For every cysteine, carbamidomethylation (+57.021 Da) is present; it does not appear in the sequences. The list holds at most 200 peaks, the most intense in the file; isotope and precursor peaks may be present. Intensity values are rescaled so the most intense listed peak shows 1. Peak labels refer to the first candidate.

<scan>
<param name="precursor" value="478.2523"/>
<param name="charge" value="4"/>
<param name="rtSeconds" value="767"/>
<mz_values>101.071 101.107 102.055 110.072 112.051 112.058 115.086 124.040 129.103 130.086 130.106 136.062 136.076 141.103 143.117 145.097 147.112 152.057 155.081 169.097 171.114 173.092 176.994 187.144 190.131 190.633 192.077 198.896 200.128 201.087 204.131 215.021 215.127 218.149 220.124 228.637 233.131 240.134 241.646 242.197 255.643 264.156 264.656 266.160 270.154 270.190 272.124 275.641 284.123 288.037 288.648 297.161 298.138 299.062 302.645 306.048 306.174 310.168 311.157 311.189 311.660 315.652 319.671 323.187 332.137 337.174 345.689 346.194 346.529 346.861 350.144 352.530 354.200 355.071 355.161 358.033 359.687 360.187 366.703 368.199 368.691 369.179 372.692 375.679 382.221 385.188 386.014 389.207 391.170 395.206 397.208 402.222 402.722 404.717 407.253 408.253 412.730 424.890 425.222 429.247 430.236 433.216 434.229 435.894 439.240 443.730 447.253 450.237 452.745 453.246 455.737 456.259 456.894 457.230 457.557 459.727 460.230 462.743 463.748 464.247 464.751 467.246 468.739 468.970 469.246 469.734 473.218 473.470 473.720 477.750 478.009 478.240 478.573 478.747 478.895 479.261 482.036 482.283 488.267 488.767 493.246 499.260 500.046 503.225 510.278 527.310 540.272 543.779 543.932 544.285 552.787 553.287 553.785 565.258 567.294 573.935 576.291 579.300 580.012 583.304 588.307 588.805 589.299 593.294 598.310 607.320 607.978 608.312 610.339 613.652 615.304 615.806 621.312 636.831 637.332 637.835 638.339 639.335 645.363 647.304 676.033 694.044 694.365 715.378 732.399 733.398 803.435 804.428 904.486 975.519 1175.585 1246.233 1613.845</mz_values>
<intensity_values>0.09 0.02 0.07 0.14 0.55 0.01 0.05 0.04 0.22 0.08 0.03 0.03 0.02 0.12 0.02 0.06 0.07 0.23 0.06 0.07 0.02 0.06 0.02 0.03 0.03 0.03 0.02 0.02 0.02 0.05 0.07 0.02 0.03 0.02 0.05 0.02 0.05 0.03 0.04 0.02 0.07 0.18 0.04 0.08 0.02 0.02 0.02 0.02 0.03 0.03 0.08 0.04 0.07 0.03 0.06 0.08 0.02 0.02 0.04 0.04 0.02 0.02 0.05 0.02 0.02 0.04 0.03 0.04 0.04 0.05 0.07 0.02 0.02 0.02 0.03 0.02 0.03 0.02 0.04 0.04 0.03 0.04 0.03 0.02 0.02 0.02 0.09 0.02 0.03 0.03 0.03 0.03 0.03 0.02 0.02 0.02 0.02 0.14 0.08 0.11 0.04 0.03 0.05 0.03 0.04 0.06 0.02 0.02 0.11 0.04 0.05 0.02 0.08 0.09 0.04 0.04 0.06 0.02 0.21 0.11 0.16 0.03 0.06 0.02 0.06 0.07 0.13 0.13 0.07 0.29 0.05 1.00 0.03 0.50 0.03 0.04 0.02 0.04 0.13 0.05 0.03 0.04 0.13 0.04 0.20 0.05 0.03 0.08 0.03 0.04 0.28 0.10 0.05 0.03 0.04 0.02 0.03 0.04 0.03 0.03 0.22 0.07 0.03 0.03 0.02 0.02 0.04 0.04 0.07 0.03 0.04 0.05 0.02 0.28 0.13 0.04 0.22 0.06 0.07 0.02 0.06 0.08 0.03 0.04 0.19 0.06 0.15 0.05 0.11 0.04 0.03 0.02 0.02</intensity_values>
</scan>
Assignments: 147.112 y1, 645.363 y6, 323.187 y6^2, 732.399 y7, 366.703 y7^2, 803.435 y8, 402.222 y8^2, 904.486 y9, 452.745 y9^2, 975.519 y10, 488.267 y10^2, 552.787 y11^2, 1175.585 y12, 588.307 y12^2, 636.831 y13^2, 424.890 y13^3, 613.652 y18^3, 169.097 b2, 382.221 b4, 510.278 b5, 255.643 b5^2, 638.339 b6, 319.671 b6^2, 368.199 b7^2, 129.103 y1-18, 130.086 y1-17, 715.378 y7-17, 543.779 y11-18^2, 579.300 y12-18^2, 493.246 b5-17, 621.312 b6-17, 311.157 b6-17^2, 359.687 b7-17^2, 395.206 b8-17^2, 459.727 b9-17^2, 141.103 a2, 482.283 a5, 610.339 a6, 637.332 precursor^3, 272.124 int. AEA, 298.138 int. PAE, 369.179 int. PAEA, 439.240 int. PRGQ, 101.071 Q immonium, 101.107 K immonium, 102.055 E immonium, 130.106 y1-18 iso1, 311.660 b6-17^2 iso1, 360.187 b7-17^2 iso1, 402.722 y8^2 iso1, 425.222 y13^3 iso1, 453.246 y9^2 iso1, 488.767 y10^2 iso1, 544.285 y11-18^2 iso1, 553.287 y11^2 iso1, 553.785 y11^2 iso2, 588.805 y12^2 iso1, 733.398 y7 iso1
Peptide candidates:
1. APRGQQPAEATASTSRGPK (high, 99%)
Mods: none
Formula: C78H132N28O28
Calculated mass: 1908.9766 Da
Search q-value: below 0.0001
Taxon: Homo sapiens
Precursor neutral mass: 1908.980 Da
Stretches of unproven order: R3-G4, T14-P18

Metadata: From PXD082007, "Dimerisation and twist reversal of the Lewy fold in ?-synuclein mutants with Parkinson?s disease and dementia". The sample comes from Homo sapiens. Experimental condition: material: brain; extract: sarkosyl-insoluble fraction; clinical group: Parkinson's disease; method: label-free LC-MS/MS, Q Exactive Plus. Enzyme: trypsin. Precursors were fragmented using HCD.